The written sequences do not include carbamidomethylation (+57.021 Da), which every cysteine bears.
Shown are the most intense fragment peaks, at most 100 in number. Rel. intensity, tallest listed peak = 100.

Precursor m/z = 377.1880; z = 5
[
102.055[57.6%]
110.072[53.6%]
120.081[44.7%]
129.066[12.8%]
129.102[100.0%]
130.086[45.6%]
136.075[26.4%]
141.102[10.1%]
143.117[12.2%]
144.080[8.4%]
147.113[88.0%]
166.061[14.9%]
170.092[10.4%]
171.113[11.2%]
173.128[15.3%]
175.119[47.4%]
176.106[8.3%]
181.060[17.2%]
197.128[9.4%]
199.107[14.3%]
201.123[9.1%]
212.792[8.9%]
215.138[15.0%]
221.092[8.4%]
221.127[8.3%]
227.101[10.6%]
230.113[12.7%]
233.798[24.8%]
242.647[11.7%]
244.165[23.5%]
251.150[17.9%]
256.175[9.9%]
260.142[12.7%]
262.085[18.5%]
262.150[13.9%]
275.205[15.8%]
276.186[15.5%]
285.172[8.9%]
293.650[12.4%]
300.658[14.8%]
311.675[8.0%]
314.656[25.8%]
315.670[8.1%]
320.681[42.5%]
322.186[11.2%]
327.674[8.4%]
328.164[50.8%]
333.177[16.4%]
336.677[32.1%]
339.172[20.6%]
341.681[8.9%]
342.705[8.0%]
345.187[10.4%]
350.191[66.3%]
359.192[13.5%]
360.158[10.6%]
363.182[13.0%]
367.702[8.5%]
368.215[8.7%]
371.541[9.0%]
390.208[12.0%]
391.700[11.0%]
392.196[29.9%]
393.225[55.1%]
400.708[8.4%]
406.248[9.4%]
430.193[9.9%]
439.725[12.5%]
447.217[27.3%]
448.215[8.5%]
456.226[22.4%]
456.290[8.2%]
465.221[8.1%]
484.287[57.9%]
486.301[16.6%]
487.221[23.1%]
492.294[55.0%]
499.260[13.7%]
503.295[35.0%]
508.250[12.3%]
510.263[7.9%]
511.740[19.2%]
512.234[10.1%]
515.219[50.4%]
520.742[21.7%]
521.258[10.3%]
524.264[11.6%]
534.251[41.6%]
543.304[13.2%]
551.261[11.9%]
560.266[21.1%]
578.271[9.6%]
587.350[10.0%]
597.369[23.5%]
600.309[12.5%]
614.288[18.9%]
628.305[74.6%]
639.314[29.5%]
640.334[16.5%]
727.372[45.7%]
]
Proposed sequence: IDRNEVPEEQEHMKK
Posterior probability: 0.99
Close rivals: none
Elemental formula: C78H128N24O28S
Calculated mass: 1880.9051 Da
Bonds covered: 10 of 14
Protein match: 1-acyl-sn-glycerol-3-phosphate acyltransferase epsilon (Agpat5, Q9D1E8)
Protein's organism: Mus musculus
Peak labels:
147.113 → y1
275.205 → y2
406.248 → y3
543.304 → y4
336.677 → y5++
400.708 → y6++
465.221 → y7++
578.271 → y9++
499.260 → b4
628.305 → b5
314.656 → b5++
727.372 → b6
129.102 → y1-H2O
130.086 → y1-NH3
327.674 → y5-H2O++
328.164 → y5-NH3++
391.700 → y6-H2O++
392.196 → y6-NH3++
456.226 → y7-H2O++
520.742 → y8-H2O++
201.123 → a2
600.309 → a5
515.219 → int. DRNE
102.055 → Imm-E
110.072 → Imm-H

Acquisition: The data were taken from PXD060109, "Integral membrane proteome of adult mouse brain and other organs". The sample originates from Mus musculus. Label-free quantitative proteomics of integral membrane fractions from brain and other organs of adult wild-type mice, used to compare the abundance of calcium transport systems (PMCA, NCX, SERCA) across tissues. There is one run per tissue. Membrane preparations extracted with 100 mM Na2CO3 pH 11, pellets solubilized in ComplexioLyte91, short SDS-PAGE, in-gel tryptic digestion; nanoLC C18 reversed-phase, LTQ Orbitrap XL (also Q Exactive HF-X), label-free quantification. The sample: genotype: wild type; material: spleen; extract: integral membrane fraction (carbonate-extracted); time: adult. Digest: trypsin.